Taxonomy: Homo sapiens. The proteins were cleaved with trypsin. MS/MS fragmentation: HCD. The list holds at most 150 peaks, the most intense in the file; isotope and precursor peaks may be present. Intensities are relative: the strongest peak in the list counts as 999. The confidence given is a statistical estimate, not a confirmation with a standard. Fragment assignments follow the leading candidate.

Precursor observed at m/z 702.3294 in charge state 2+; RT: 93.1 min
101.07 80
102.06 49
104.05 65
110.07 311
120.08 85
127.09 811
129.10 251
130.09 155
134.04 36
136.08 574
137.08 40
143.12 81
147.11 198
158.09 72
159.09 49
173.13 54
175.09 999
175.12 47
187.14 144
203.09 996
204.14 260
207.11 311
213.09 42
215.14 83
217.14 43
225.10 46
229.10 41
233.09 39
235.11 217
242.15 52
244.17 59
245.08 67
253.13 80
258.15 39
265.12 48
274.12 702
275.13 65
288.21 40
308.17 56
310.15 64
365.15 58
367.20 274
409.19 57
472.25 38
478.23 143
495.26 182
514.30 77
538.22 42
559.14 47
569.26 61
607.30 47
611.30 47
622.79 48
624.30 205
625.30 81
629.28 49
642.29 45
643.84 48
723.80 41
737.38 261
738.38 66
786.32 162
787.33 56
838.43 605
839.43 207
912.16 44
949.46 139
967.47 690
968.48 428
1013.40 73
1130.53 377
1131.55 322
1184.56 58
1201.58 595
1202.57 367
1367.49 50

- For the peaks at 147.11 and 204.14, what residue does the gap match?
  The gap comes to 57.03. The residue that fits is glycine (G), residue mass 57.02.

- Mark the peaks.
  147.11 y1 +K
204.14 y2 +G
367.20 y3 +Y
495.26 y4 +Q
624.30 y5 +E
737.38 y6 +L
838.43 y7 +T
967.47 y8 +E
1130.53 y9 +Y
1201.58 y10 +A
203.09 b2 +AM
274.12 b3 +A
129.10 y1-H2O
130.09 y1-NH3
478.23 y4-NH3
949.46 y8-H2O
1184.56 y10-NH3
175.09 a2
187.14 int. TL-CO
207.11 int. AY-CO
215.14 int. TL
235.11 int. AY
101.07 immonium Q
102.06 immonium E
104.05 immonium M
136.08 immonium Y
137.08 immonium Y isotope
275.13 b3 isotope
625.30 y5 isotope
738.38 y6 isotope
968.48 y8 isotope

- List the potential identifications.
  {"AMAYETLEQYGK": "99%"}

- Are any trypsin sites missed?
  Count: 0.

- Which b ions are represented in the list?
  b2 and b3.

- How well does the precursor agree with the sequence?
  By calculation the m/z is 702.3292, which means an error of +0.3 ppm.